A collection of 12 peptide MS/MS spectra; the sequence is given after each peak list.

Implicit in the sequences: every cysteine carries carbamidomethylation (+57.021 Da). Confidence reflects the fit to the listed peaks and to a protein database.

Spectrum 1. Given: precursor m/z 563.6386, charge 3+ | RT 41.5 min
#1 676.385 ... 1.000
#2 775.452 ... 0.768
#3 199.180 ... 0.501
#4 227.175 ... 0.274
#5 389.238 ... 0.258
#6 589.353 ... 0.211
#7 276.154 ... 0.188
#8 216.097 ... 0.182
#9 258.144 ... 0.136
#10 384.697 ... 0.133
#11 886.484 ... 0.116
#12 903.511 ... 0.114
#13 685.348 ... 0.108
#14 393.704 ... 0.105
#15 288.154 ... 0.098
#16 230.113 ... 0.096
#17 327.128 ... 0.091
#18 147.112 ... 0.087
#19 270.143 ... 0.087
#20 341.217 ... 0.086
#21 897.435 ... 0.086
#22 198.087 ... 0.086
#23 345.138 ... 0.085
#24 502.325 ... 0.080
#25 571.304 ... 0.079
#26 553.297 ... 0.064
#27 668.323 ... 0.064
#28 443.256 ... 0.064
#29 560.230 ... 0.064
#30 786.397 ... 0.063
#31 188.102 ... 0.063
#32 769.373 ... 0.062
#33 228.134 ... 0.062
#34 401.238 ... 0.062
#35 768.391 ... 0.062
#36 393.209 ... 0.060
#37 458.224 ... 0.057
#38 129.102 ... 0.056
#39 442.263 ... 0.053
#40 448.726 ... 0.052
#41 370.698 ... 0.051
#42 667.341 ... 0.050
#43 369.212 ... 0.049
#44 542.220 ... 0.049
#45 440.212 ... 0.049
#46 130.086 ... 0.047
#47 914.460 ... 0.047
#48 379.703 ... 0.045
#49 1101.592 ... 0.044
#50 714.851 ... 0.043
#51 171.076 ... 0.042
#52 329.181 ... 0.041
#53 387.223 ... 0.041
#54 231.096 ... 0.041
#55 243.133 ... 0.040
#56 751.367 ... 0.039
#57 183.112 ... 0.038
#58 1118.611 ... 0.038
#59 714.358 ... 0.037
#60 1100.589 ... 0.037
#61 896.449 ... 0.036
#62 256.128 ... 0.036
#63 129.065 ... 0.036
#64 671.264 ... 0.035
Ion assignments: 147.11 y1 +K, 276.15 y2 +E, 389.24 y3 +I, 502.33 y4 +I, 589.35 y5 +S, 676.39 y6 +S, 775.45 y7 +V, 903.51 y8 +Q, 1118.61 y10 +NT, 227.18 b2 +IL, 341.22 b3 +N, 442.26 b4 +T, 571.30 b5 +E, 685.35 b6 +N, 786.40 b7 +T, 914.46 b8 +Q, 129.10 y1-H2O, 130.09 y1-NH3, 258.14 y2-H2O, 886.48 y8-NH3, 443.26 y8-H2O²⁺, 1100.59 y10-H2O, 553.30 b5-H2O, 667.34 b6-H2O, 668.32 b6-NH3, 768.39 b7-H2O, 769.37 b7-NH3, 896.45 b8-H2O, 897.44 b8-NH3, 199.18 a2, 188.10 int(NT-CO), 198.09 int(NT-H2O), 216.10 int(NT), 228.13 int(LN), 230.11 int(TQ), 231.10 int(TE), 243.13 int(IE), 270.14 int(SSI-H2O), 288.15 int(SSI), 327.13 int(NTE-H2O), 329.18 int(LNT), 345.14 int(NTE), 387.22 int(VSSI), 401.24 int(SSII), 458.22 int(LNTE), 1101.59 y10-H2O isotope
Putative peptide: ILNTENTQVSSIIEK
Probability correct: 99%
Next best: none in contention
Bonds covered: 13 of 14 | Precursor neutral mass: 1687.894 Da | Stretches of unproven order: none

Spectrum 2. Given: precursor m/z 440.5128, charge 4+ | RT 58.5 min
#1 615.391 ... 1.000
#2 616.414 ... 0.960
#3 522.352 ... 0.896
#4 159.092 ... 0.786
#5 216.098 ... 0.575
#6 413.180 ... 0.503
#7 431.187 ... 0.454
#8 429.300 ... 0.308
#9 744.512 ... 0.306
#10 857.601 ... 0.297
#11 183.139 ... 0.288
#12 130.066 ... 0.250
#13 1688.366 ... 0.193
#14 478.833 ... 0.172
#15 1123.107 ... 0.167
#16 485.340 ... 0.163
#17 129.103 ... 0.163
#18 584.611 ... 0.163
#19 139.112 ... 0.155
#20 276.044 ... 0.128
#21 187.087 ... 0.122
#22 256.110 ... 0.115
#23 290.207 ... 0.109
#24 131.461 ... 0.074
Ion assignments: 616.41 y5, 744.51 y6 +K, 857.60 y7 +I, 429.30 y7²⁺, 478.83 y8²⁺ +V, 522.35 y9²⁺ +S, 615.39 y10²⁺ +W, 216.10 b2 +SQ, 431.19 b4 +NT, 129.10 y1-H2O, 413.18 b4-H2O, 159.09 immonium W
Putative peptide: SQNTVWSVIKSILRK
Probability correct: 99%
Next best: none in contention
Bonds covered: 8 of 14 | Precursor neutral mass: 1758.022 Da | Stretches of unproven order: S1-Q2, N3-T4, S11-K15

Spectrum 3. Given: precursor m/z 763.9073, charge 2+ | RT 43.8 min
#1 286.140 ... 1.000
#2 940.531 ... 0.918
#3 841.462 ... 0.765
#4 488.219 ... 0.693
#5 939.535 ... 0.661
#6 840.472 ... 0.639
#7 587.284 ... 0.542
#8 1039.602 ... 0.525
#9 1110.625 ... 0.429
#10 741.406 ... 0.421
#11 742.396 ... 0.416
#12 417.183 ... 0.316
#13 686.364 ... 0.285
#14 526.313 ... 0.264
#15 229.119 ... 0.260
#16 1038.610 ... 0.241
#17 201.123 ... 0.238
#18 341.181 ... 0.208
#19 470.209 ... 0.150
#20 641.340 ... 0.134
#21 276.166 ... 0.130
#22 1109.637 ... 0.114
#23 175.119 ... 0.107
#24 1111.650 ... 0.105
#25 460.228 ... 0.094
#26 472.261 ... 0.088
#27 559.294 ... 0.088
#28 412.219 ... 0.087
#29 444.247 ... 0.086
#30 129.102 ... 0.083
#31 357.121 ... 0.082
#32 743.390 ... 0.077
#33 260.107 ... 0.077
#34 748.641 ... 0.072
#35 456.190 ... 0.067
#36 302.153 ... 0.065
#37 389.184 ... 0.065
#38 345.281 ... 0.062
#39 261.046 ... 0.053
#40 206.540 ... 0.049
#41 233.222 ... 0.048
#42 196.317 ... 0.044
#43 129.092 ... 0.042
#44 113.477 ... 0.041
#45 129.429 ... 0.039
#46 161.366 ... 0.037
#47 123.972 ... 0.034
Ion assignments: 175.12 y1 +R, 276.17 y2 +T, 526.31 y4 +HI, 641.34 y5 +N[Deamidated], 742.40 y6 +T, 841.46 y7 +V, 940.53 y8 +V, 1039.60 y9 +V, 1110.63 y10 +A, 229.12 b2 +DL, 286.14 b3 +G, 417.18 b4 +M, 488.22 b5 +A, 587.28 b6 +V, 686.36 b7 +V, 412.22 y7-H2O²⁺, 470.21 b5-H2O, 201.12 a2, 460.23 a5, 559.29 a6, 260.11 int(GMA), 302.15 int(LGM)
Putative peptide: DLGMAVVVTN[Deamidated]HITR
Probability correct: 90%
Next best: none in contention
Bonds covered: 11 of 13 | Precursor neutral mass: 1525.800 Da | Stretches of unproven order: D1-L2, H11-I12

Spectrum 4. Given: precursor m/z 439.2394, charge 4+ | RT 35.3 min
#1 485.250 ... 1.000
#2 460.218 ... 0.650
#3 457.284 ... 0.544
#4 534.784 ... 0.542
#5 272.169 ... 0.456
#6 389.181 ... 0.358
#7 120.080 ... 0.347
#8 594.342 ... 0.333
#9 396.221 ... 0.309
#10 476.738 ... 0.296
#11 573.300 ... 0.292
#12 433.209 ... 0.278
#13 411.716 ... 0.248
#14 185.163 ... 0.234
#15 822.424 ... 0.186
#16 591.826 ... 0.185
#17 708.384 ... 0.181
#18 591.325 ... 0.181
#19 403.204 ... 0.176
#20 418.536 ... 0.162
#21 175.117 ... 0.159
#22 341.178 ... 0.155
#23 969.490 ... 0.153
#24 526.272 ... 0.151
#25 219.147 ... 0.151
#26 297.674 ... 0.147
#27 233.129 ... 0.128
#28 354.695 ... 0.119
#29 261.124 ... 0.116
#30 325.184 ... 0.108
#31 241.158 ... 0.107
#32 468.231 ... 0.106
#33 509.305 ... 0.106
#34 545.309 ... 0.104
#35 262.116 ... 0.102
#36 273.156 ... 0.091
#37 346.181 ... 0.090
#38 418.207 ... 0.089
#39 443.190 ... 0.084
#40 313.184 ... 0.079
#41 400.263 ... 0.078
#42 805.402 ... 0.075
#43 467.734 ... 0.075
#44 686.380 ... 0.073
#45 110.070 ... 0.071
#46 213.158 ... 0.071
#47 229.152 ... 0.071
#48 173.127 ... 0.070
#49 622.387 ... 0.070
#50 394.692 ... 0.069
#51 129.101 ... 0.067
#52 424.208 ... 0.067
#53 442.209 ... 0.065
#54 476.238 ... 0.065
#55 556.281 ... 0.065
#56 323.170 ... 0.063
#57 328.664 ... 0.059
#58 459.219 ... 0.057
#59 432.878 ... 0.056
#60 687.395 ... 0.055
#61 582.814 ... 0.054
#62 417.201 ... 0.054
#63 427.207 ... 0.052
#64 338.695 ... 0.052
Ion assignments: 175.12 y1 +R, 272.17 y2 +P, 400.26 y3 +K, 457.28 y4 +G, 594.34 y5 +H, 297.67 y5²⁺, 708.38 y6 +N, 354.70 y6²⁺, 822.42 y7 +N, 411.72 y7²⁺, 969.49 y8 +F, 485.25 y8²⁺, 534.78 y9²⁺ +V, 591.33 y10²⁺ +L, 261.12 b2 +M[Oxidation]I, 389.18 b3 +Q, 460.22 b4 +A, 573.30 b5 +I, 686.38 b6 +L, 346.18 y6-NH3²⁺, 805.40 y7-NH3, 403.20 y7-NH3²⁺, 476.74 y8-NH3²⁺, 526.27 y9-NH3²⁺, 582.81 y10-NH3²⁺, 325.18 b3-CH4SO, 396.22 b4-CH4SO, 442.21 b4-H2O, 443.19 b4-NH3, 509.31 b5-CH4SO, 622.39 b6-CH4SO, 233.13 a2, 545.31 a5, 185.16 int(LV-CO), 213.16 int(LV), 262.12 int(FN), 313.18 int(IQA), 110.07 immonium H, 120.08 immonium F, 591.83 y10²⁺ isotope
Putative peptide: M[Oxidation]IQAILVFNNHGKPR
Probability correct: 99%
Next best: none in contention
Bonds covered: 13 of 14 | Precursor neutral mass: 1752.928 Da | Stretches of unproven order: M1-I2

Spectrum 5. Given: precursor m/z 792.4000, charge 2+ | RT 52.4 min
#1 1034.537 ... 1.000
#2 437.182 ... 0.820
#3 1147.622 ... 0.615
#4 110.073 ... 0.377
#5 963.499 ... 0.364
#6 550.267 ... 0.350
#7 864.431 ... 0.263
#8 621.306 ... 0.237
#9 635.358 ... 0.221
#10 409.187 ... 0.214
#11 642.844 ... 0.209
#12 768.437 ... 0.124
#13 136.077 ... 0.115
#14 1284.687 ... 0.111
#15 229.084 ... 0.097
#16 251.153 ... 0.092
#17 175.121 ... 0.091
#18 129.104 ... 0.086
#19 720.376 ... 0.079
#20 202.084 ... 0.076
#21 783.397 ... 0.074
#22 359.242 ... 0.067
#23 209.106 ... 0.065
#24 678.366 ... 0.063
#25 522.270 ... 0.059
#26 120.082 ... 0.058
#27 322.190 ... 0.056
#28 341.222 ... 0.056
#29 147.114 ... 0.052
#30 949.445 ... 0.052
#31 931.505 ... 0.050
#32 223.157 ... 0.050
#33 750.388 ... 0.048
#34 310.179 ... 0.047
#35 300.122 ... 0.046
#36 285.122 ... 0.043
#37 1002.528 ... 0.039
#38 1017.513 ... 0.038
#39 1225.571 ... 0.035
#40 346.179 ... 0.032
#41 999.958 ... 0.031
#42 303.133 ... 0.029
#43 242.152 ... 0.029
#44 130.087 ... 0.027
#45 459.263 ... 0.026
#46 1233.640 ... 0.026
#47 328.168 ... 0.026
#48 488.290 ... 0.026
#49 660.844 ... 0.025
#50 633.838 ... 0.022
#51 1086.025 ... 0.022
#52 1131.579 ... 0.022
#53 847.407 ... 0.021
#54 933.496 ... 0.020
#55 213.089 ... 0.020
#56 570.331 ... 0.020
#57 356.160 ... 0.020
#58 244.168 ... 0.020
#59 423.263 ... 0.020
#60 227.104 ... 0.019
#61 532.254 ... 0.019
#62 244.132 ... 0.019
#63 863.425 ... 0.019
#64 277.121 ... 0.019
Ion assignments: 175.12 y1 +R, 359.24 y3 +LA, 488.29 y4 +E, 635.36 y5 +F, 750.39 y6 +D, 864.43 y7 +N, 963.50 y8 +V, 1034.54 y9 +A, 1147.62 y10 +L, 1284.69 y11 +H, 642.84 y11²⁺, 678.37 y12²⁺ +A, 229.08 b2 +[Acetyl]-GE, 300.12 b3 +A, 437.18 b4 +H, 550.27 b5 +L, 621.31 b6 +A, 720.38 b7 +V, 949.45 b9 +ND, 1225.57 b11 +FE, 847.41 y7-NH3, 1017.51 y9-NH3, 633.84 y11-H2O²⁺, 532.25 b5-H2O, 409.19 a4, 522.27 a5, 783.40 prec-H2O²⁺, 209.11 int(AH), 223.16 int(HL-CO), 251.15 int(HL), 277.12 int(FE), 322.19 int(AHL), 110.07 immonium H, 120.08 immonium F
Putative peptide: [Acetyl]-GEAHLAVNDFELAR
Probability correct: 99%
Next best: none in contention
Bonds covered: 11 of 13 | Precursor neutral mass: 1582.785 Da | Stretches of unproven order: G1-E2, L12-A13

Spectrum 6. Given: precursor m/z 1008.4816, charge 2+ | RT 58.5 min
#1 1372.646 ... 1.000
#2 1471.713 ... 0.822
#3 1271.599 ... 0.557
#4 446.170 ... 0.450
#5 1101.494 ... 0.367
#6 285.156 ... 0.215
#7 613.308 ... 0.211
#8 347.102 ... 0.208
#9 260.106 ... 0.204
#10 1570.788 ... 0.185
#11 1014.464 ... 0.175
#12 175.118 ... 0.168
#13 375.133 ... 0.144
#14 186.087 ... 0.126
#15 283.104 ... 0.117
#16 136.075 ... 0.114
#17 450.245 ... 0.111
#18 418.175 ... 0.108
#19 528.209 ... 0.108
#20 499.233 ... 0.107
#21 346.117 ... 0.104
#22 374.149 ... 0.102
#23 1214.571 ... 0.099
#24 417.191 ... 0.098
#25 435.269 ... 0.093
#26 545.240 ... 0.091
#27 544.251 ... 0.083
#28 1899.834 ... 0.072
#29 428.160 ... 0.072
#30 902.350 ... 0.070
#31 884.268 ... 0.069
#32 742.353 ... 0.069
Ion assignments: 175.12 y1 +R, 450.25 y3 +QF, 613.31 y4 +Y, 742.35 y5 +E, 1014.46 y8 +SGQ, 1101.49 y9 +S, 1214.57 y10 +L, 1271.60 y11 +G, 1372.65 y12 +T, 1471.71 y13 +V, 1570.79 y14 +V, 260.11 b2 +VC, 375.13 b3 +N[Deamidated], 446.17 b4 +A, 545.24 b5 +V, 428.16 b4-H2O, 528.21 b5-NH3, 418.18 a4, 186.09 int(GQ), 347.10 int(CN[Deamidated]A), 136.08 immonium Y
Putative peptide: VCN[Deamidated]AVVTGLSSGQEYQFR
Probability correct: 99%
Next best: none in contention
Bonds covered: 13 of 17 | Precursor neutral mass: 2014.949 Da | Stretches of unproven order: V1-C2, S11-Q13, Q16-F17

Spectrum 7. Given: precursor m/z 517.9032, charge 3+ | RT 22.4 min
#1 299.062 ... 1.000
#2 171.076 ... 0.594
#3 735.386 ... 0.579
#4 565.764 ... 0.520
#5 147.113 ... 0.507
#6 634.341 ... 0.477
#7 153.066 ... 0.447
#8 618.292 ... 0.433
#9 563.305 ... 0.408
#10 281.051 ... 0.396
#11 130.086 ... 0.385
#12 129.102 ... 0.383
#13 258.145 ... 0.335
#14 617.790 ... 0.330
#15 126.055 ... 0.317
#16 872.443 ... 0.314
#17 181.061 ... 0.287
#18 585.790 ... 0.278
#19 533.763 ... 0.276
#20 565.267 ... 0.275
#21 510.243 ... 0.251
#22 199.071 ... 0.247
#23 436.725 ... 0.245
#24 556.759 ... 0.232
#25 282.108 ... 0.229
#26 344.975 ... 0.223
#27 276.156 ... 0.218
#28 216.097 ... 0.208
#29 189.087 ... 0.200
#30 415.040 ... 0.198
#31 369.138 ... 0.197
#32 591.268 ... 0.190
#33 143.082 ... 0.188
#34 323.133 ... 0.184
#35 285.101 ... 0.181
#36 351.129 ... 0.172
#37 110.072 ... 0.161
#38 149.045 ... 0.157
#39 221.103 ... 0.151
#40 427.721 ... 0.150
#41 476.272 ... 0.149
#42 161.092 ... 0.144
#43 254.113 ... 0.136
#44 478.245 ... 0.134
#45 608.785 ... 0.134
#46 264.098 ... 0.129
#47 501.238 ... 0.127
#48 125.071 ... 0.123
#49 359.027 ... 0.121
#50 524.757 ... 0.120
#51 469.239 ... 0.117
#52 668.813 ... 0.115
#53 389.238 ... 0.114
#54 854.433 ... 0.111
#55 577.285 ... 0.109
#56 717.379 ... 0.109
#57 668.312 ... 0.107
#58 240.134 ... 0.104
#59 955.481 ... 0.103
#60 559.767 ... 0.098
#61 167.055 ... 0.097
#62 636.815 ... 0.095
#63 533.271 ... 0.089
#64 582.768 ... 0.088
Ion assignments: 147.11 y1 +K, 276.16 y2 +E, 389.24 y3 +L, 476.27 y4 +S, 563.31 y5 +S, 634.34 y6 +A, 735.39 y7 +T, 872.44 y8 +H, 436.73 y8²⁺, 510.24 y9²⁺ +M[Oxidation], 617.79 y11²⁺ +SQ, 668.31 y12²⁺ +T, 129.10 y1-H2O, 130.09 y1-NH3, 258.15 y2-H2O, 717.38 y7-H2O, 854.43 y8-H2O, 427.72 y8-H2O²⁺, 955.48 y9-CH4SO, 478.25 y9-CH4SO²⁺, 501.24 y9-H2O²⁺, 565.27 y10-H2O²⁺, 565.76 y10-NH3²⁺, 585.79 y11-CH4SO²⁺, 608.79 y11-H2O²⁺, 199.07 b2-H2O, 189.09 a2, 216.10 int(SQ), 285.10 int(M[Oxidation]H), 110.07 immonium H, 618.29 y11²⁺ isotope, 668.81 y12²⁺ isotope
Putative peptide: ESTSQM[Oxidation]HTASSLEK
Probability correct: 99%
Next best: none in contention
Bonds covered: 11 of 13 | Precursor neutral mass: 1550.688 Da | Stretches of unproven order: E1-S2, S4-Q5

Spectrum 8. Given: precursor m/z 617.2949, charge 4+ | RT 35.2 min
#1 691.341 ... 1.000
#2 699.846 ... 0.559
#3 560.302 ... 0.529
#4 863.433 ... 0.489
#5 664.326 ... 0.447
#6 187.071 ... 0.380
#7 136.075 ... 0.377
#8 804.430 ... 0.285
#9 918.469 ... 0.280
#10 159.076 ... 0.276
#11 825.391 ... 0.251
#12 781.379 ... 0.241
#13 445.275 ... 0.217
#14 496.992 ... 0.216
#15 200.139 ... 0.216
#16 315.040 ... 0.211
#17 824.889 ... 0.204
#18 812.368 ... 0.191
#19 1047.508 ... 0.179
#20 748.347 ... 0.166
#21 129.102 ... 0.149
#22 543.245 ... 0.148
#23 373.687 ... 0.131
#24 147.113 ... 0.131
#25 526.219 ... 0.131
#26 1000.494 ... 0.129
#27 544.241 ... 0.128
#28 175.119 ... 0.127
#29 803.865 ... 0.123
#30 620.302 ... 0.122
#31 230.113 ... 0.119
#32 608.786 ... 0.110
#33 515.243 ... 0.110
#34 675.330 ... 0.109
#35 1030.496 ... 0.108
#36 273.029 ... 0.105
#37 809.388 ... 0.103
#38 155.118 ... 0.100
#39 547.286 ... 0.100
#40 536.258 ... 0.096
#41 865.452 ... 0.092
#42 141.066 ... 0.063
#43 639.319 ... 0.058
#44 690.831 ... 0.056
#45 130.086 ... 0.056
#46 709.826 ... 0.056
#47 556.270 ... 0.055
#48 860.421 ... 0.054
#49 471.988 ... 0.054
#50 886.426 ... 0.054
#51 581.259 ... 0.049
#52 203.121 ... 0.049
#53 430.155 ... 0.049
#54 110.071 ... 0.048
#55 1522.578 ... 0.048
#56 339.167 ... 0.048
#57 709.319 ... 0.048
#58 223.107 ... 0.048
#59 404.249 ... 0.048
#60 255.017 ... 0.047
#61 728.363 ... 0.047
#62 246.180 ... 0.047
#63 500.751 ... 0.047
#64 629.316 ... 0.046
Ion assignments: 175.12 y1 +R, 863.43 y8, 1000.49 y9 +H, 500.75 y9²⁺, 664.33 y12²⁺ +AQQ, 699.85 y13²⁺ +A, 781.38 y14²⁺ +Y, 824.89 y15²⁺ +S, 230.11 b2 +TQ, 675.33 b7, 556.27 y10-NH3²⁺, 620.30 y11-NH3²⁺, 728.36 b8-H2O, 886.43 b10-H2O, 141.07 int(SA-H2O), 159.08 int(SA), 110.07 immonium H, 136.08 immonium Y, 825.39 y15²⁺ isotope
Putative peptide: TQSSASLAASYAAQQHPQAAASYR as its M+1 isotope
Probability correct: 90%
Next best: none in contention
Bonds covered: 9 of 23 | Precursor neutral mass: 2465.150 Da (M+1 peak) | Stretches of unproven order: T1-Q2, S3-L7, A13-Q15, P17-Y23

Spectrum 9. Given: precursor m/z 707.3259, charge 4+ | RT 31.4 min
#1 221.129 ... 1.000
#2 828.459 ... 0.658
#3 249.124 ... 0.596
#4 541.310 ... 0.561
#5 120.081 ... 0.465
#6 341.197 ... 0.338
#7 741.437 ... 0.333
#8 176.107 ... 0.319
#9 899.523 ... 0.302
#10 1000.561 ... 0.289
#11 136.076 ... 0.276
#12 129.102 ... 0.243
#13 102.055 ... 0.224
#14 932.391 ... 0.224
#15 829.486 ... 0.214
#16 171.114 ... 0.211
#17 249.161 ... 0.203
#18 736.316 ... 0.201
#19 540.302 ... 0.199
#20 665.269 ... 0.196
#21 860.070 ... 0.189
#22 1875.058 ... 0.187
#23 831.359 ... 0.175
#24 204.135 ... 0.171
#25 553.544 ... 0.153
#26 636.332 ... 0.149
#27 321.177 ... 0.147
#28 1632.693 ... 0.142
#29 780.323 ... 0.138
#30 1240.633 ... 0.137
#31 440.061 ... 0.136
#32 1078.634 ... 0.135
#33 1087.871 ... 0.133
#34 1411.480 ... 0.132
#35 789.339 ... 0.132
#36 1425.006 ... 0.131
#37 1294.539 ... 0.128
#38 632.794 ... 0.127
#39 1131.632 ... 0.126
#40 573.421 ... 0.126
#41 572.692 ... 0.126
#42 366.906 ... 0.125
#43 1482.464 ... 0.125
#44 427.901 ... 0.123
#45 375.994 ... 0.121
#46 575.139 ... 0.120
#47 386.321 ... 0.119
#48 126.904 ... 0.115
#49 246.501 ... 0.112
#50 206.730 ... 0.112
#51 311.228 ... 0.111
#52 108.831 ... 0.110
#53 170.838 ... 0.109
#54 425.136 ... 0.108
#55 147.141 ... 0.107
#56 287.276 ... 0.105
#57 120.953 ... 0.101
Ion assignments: 204.14 y2 +GK, 341.20 y3 +H, 541.31 y5 +SL, 741.44 y7 +SI, 828.46 y8 +S, 1000.56 y10 +TA, 249.12 b2 +FT, 129.10 y1-H2O, 1240.63 y12-H2O, 221.13 a2, 102.06 immonium E, 120.08 immonium F
Putative peptide: FTPTETNKAEQCCEETASSISLHGK as its M+1 isotope
Probability correct: 85%
Next best: none in contention
Bonds covered: 7 of 24 | Precursor neutral mass: 2825.274 Da (M+1 peak) | Stretches of unproven order: F1-T2, P3-E15, T16-A17, S19-I20, S21-L22, G24-K25

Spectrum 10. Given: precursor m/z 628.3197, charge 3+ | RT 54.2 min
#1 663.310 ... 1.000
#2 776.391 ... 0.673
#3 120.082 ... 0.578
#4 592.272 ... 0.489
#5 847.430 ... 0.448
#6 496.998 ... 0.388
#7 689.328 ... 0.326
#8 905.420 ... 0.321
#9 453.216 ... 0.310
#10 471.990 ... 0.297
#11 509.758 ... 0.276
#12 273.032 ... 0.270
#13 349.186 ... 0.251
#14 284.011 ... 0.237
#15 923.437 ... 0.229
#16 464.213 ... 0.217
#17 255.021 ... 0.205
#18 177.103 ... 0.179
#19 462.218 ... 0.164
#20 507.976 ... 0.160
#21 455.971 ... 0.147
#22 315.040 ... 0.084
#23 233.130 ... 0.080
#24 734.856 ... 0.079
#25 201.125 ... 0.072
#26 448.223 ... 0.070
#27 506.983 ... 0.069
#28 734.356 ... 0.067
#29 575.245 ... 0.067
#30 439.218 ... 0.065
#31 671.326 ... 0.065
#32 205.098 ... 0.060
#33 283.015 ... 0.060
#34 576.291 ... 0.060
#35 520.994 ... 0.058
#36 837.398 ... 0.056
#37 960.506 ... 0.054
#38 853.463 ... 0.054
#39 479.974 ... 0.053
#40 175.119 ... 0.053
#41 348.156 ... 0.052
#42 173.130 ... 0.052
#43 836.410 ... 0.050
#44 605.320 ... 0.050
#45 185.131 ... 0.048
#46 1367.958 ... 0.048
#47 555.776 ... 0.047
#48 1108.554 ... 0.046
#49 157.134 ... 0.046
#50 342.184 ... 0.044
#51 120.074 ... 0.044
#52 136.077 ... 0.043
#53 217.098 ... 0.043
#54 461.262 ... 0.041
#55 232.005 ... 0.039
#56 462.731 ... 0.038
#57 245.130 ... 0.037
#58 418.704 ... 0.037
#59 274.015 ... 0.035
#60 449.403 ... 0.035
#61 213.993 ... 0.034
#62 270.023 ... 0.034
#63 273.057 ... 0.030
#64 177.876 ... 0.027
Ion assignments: 175.12 y1 +R, 349.19 y3 +SS, 464.21 y4 +D, 592.27 y5 +Q, 663.31 y6 +A, 776.39 y7 +L, 847.43 y8 +A, 960.51 y9 +L, 348.16 b3 +PYS, 689.33 b6 +PPF, 836.41 b7 +F, 923.44 b8 +S, 245.13 y2-NH3, 575.25 y5-NH3, 671.33 b6-H2O, 905.42 b8-H2O, 233.13 a2, 157.13 int(LA-CO), 173.13 int(SL-CO), 185.13 int(LA), 201.13 int(SL), 342.18 int(PPF), 120.08 immonium F, 136.08 immonium Y
Putative peptide: PYSPPFFSLALAQDSSR
Probability correct: 99%
Next best: none in contention
Bonds covered: 11 of 16 | Precursor neutral mass: 1881.937 Da | Stretches of unproven order: P1-S3, P4-F6

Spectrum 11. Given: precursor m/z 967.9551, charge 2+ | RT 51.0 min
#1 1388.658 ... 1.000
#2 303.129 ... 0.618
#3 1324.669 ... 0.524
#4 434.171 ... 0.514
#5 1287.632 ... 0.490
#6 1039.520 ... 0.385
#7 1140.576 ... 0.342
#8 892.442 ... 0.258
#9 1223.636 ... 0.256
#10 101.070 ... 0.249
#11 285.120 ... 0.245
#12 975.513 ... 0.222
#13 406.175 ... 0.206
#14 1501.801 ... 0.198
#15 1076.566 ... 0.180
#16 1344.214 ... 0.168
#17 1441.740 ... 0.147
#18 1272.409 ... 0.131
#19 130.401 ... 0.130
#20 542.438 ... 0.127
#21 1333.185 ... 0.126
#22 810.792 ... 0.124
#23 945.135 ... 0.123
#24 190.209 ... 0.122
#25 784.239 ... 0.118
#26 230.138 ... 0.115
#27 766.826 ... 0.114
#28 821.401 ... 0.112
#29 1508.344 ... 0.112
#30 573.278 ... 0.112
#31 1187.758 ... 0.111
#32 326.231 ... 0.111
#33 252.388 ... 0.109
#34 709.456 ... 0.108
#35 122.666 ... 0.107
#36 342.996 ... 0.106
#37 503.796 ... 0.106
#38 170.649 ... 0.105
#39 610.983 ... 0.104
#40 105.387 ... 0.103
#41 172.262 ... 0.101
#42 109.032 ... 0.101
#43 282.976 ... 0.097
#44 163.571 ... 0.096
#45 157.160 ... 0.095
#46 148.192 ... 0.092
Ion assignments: 821.40 y8, 892.44 y9 +A, 1039.52 y10 +F, 1140.58 y11 +T, 1287.63 y12 +F, 1388.66 y13 +T, 303.13 b3 +SSQ, 434.17 b4 +M, 406.18 y3-NH3, 1324.67 y13-CH4SO, 285.12 b3-H2O, 101.07 immonium Q
Putative peptide: SSQMITFTFANGGVATM[Oxidation]R
Probability correct: 90%
Next best: none in contention
Bonds covered: 8 of 17 | Precursor neutral mass: 1933.896 Da | Stretches of unproven order: S1-Q3, N11-R18

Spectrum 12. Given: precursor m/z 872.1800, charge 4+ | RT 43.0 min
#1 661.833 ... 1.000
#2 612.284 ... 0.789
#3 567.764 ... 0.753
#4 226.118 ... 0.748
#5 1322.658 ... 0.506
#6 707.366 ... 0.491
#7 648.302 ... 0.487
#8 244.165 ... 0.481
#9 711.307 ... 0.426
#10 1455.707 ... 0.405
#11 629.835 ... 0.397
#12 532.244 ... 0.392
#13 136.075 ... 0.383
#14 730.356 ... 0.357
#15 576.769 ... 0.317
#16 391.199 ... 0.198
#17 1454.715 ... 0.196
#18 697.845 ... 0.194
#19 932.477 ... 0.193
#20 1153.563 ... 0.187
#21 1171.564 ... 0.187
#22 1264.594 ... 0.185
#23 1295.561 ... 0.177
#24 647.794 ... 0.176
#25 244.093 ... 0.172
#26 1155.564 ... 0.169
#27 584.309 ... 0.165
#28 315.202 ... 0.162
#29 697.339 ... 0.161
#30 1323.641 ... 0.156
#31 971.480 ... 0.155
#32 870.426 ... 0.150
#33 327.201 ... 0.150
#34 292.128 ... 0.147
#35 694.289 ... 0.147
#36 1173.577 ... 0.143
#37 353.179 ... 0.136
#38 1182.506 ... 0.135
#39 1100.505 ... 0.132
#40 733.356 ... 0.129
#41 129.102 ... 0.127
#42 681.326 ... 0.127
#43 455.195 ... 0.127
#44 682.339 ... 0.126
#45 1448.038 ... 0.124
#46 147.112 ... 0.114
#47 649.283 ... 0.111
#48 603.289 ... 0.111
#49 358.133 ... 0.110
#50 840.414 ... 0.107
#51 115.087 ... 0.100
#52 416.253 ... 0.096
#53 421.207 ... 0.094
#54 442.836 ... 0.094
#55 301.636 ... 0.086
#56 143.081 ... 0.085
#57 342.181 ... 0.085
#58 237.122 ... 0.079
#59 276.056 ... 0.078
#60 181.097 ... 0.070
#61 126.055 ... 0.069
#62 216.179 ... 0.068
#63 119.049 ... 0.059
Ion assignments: 147.11 y1 +K, 244.17 y2 +P, 315.20 y3 +A, 416.25 y4 +T, 707.37 y6 +YQ, 870.43 y7 +Y, 971.48 y8 +T, 1100.51 y9 +E, 1171.56 y10 +A, 1454.72 y13 +PSV, 840.41 y15²⁺ +PQ, 292.13 b2 +QY, 455.20 b3 +Y, 711.31 b5 +QQ, 129.10 y1-H2O, 1153.56 y10-H2O, 694.29 b5-NH3, 136.08 immonium Y, 1455.71 y13 isotope
Putative peptide: QYYQQPTATAAAVAAAAQPQPSVAETYYQTAPK as its M+1 isotope
Probability correct: 90%
Next best: none in contention
Bonds covered: 14 of 32 | Precursor neutral mass: 3484.691 Da (M+1 peak) | Stretches of unproven order: Q1-Y2, P6-Q18, P19-Q20, P21-V23, Y28-Q29

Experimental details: This one is from Homo sapiens. The peptides result from digestion with trypsin. Precursors were fragmented using HCD.